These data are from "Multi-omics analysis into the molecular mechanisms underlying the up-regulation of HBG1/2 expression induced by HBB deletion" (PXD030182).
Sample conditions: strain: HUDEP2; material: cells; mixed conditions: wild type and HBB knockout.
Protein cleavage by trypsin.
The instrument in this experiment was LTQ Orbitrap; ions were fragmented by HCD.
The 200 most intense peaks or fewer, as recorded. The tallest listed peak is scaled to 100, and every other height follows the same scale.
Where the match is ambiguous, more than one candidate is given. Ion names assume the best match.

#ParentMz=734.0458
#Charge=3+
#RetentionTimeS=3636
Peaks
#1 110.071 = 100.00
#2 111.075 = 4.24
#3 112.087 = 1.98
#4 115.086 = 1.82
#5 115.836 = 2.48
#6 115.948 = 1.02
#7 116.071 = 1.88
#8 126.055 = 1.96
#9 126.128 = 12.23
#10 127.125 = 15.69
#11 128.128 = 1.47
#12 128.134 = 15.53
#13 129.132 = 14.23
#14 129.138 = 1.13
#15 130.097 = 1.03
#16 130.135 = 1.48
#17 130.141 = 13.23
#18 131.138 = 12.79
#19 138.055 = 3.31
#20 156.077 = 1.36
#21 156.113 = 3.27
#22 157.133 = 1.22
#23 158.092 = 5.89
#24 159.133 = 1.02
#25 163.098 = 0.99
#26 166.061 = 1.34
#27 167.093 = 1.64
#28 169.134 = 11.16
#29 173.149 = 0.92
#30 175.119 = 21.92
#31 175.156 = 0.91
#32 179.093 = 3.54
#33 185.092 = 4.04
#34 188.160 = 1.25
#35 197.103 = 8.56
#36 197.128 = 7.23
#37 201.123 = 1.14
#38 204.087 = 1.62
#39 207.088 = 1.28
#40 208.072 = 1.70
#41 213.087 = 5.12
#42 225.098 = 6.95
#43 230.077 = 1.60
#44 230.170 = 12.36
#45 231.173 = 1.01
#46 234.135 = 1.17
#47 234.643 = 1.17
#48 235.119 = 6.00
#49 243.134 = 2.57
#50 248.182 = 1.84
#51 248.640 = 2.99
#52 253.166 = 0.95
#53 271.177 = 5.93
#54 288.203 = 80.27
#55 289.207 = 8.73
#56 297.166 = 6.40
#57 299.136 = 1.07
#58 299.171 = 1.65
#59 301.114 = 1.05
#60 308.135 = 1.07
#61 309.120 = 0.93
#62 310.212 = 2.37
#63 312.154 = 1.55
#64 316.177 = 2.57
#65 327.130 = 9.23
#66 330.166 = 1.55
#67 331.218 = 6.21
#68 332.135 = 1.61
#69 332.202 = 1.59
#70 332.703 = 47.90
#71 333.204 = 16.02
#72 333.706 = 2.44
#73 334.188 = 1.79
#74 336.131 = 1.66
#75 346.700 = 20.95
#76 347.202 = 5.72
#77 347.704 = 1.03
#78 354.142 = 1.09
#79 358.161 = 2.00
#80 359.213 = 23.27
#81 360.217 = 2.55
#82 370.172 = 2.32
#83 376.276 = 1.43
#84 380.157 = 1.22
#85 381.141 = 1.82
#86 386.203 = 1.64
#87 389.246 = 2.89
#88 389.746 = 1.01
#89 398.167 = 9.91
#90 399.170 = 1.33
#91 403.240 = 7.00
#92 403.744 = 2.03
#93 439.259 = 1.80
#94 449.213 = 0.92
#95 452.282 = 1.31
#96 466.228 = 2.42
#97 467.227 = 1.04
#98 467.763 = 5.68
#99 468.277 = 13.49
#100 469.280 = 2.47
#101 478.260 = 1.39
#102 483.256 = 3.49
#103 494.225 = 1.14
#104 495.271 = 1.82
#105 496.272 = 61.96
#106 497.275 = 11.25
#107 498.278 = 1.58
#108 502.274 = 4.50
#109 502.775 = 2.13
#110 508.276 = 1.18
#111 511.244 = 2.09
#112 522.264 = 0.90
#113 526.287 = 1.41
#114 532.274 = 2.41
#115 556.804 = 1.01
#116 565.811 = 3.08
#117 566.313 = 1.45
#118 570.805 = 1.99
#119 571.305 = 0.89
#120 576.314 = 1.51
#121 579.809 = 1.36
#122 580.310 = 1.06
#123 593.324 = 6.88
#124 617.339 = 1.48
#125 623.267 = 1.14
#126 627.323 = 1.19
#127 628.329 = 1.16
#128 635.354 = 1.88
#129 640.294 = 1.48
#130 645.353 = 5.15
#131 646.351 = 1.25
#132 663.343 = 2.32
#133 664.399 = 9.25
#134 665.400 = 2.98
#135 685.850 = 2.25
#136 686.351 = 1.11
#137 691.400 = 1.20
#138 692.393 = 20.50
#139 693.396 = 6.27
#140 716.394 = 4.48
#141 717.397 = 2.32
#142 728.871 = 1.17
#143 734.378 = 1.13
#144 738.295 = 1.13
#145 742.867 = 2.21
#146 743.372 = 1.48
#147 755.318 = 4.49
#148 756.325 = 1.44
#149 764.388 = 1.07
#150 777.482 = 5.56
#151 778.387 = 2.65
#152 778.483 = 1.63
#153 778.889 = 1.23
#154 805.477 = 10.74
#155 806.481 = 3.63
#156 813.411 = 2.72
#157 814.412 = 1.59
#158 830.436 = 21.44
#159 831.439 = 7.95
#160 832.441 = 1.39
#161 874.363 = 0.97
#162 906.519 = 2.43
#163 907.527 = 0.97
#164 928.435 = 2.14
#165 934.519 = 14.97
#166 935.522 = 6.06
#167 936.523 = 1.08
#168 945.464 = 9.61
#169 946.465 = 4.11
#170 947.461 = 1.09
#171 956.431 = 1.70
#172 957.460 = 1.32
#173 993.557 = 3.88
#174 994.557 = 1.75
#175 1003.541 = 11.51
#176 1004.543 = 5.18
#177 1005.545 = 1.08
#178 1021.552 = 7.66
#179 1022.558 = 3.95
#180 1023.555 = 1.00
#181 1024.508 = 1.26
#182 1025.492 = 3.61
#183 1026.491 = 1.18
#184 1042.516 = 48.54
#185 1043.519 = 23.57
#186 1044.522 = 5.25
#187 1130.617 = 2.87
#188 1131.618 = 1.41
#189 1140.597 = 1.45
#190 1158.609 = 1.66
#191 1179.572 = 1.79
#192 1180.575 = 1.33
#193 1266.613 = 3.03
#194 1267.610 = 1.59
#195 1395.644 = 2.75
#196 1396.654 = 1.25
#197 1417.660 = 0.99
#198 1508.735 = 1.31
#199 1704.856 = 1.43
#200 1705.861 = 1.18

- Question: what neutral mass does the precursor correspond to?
  2199.116 Da, the result of (m/z minus 1.00728) times 3.

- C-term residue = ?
  Arginine, symbol R.

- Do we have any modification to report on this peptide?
  Yes, modified as follows: a TMT 6/10/11-plex tag on the N-terminus.

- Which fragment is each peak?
  175.119 [y1], 288.203 [y2], 532.274 [y4], 645.353 [y5], 716.394 [y6], 830.436 [y7], 945.464 [y8], 1042.516 [y9], 1179.572 [y10], 1266.613 [y11], 1395.644 [y12], 1508.735 [y13], 1704.856 [y15], 359.213 [b1], 496.272 [b2], 248.640 [b2^2], 593.324 [b3], 297.166 [b3^2], 692.393 [b4], 346.700 [b4^2], 805.477 [b5], 403.240 [b5^2], 934.519 [b6], 467.763 [b6^2], 1021.552 [b7], 1158.609 [b8], 579.809 [b8^2], 685.850 [b10^2], 742.867 [b11^2], 778.387 [b12^2], 158.092 [y1-NH3], 271.177 [y2-NH3], 386.203 [y3-NH3], 813.411 [y7-NH3], 928.435 [y8-NH3], 1024.508 [y9-H2O], 1025.492 [y9-NH3], 478.260 [b2-H2O], 1003.541 [b7-H2O], 502.274 [b7-H2O^2], 1140.597 [b8-H2O], 570.805 [b8-H2O^2], 331.218 [a1], 468.277 [a2], 664.399 [a4], 777.482 [a5], 906.519 [a6], 993.557 [a7], 1130.617 [a8], 169.134 [int PV-CO], 185.092 [int PD-CO], 197.103 [int SH-CO], 197.128 [int PV], 207.088 [int SH-H2O], 213.087 [int PD], 225.098 [int SH], 230.077 [int DN], 235.119 [int HP], 243.134 [int IE], 299.171 [int NAL], 301.114 [int DNA], 310.212 [int PVI], 312.154 [int IES-H2O], 327.130 [int PDN], 330.166 [int IES], 334.188 [int HPV], 336.131 [int ESH-H2O], 354.142 [int ESH], 358.161 [int LED], 398.167 [int PDNA], 467.227 [int IESH], 526.287 [int PVIES], 640.294 [int PDNALE], 663.343 [int PVIESH], 110.071 [immonium H], 112.087 [immonium R-NH3], 230.170 [intact tag], 126.128 [reporter ion], 127.125 [reporter ion], 128.128 [reporter ion], 128.134 [reporter ion], 129.132 [reporter ion], 129.138 [reporter ion], 130.135 [reporter ion], 130.141 [reporter ion], 131.138 [reporter ion], 111.075 [immonium H M+1], 231.173 [intact tag M+1], 289.207 [y2 M+1], 347.202 [b4^2 M+1], 347.704 [b4^2 M+2], 360.217 [b1 M+1], 399.170 [int PDNA M+1], 403.744 [b5^2 M+1], 469.280 [a2 M+1], 497.275 [b2 M+1], 498.278 [b2 M+2], 502.775 [b7-H2O^2 M+1], 571.305 [b8-H2O^2 M+1], 580.310 [b8^2 M+1], 646.351 [y5 M+1], 665.400 [a4 M+1], 686.351 [b10^2 M+1], 693.396 [b4 M+1], 717.397 [y6 M+1], 743.372 [b11^2 M+1], 778.483 [a5 M+1], 778.889 [b12^2 M+1], 806.481 [b5 M+1], 814.412 [y7-NH3 M+1], 831.439 [y7 M+1], 832.441 [y7 M+2], 907.527 [a6 M+1], 935.522 [b6 M+1], 936.523 [b6 M+2], 946.465 [y8 M+1], 947.461 [y8 M+2], 994.557 [a7 M+1], 1004.543 [b7-H2O M+1], 1005.545 [b7-H2O M+2], 1022.558 [b7 M+1], 1023.555 [b7 M+2], 1026.491 [y9-NH3 M+1], 1043.519 [y9 M+1], 1044.522 [y9 M+2], 1131.618 [a8 M+1], 1180.575 [y10 M+1], 1267.610 [y11 M+1], 1396.654 [y12 M+1], 1705.861 [y15 M+1]

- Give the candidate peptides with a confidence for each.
  - (+229.16)-EHPVIESHPDNALEDLR	0.99

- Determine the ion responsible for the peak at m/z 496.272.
  m/z 496.272 is due to b2, that is, the first 2 residues (EH), charge 1+.